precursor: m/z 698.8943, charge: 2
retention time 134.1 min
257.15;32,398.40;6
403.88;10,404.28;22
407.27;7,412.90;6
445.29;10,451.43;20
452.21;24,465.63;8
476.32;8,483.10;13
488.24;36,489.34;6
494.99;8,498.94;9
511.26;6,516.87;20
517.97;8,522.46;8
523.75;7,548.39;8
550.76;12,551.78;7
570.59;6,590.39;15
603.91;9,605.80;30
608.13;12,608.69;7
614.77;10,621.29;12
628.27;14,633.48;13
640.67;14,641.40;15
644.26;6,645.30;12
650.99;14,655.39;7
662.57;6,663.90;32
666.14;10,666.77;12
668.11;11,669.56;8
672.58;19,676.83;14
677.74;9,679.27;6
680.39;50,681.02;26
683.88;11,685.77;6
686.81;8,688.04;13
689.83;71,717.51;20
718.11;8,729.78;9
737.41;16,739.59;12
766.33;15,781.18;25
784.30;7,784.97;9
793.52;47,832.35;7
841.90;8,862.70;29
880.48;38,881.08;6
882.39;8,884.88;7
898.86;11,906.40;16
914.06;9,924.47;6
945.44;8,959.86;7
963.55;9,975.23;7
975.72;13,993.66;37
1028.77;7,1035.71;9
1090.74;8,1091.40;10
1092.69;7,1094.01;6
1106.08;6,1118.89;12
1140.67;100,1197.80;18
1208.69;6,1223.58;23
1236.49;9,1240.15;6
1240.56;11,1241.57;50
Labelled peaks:
257.15: y2
404.28: y3
452.21: b1
662.57: b3-H2O
680.39: b3
689.83: p-H2O²⁺
717.51: y6
793.52: b4
832.35: y7
880.48: b5
945.44: y8
993.66: b6
1140.67: b7
1241.57: b8
Sequence: [+304.2071]-FLDLSLFTH - 99%
Mods: a TMTpro tag on the N-terminus | Chemical formula: C61[13C]7H102N12[15N]2O17 | Theoretical neutral mass: 1395.7723 Da | Share of listed intensity explained: 34% | From protein: Monocarboxylate transporter 1 (Slc16a1, P53986) | Position in protein: 245-253 | Taxon: Mus musculus | Precursor neutral mass: 1395.774 Da | Order taken from the database: none

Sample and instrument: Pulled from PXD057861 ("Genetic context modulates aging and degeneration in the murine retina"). Biological source: Mus musculus. Experimental condition: material: retina; mixed conditions: nine mouse strains at 4, 12 and 18 months, both sexes, plus pooled carrier channel. Protease: trypsin. The fragmentation method was CID, and the measurements were made on Orbitrap Eclipse. Fragments were measured at unit resolution, so match them within 0.5 m/z.